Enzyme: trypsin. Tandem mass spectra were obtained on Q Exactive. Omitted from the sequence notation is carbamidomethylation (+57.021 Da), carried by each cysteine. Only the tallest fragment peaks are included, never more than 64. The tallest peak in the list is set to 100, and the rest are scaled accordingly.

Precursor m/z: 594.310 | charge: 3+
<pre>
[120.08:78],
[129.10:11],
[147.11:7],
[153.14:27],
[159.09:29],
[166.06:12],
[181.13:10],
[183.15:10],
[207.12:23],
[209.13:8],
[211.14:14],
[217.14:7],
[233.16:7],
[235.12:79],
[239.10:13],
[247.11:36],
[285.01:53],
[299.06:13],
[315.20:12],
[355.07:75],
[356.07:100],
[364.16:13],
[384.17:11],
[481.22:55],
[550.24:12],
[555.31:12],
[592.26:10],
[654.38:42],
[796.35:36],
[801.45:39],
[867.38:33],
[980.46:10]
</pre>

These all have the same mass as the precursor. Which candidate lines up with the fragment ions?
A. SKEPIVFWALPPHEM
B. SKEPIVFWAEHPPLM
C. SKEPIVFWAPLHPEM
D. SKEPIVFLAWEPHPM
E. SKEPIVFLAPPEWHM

D
Ion types: b and y; matched: 4 for A, 4 for B, 4 for C, 9 for D and 6 for E.

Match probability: 99%
Labelled peaks:
ion	m/z
F immonium	120.08
W immonium	159.09
internal PI-CO	183.15
internal PH-CO	207.12
internal PI	211.14
internal PH	235.12
y2	247.11
internal EPH	364.16
y3	384.17
y4	481.22
internal WEPH	550.24
b5	555.31
y5-H2O	592.26
b6	654.38
y6	796.35
b7	801.45
y7	867.38
y8	980.46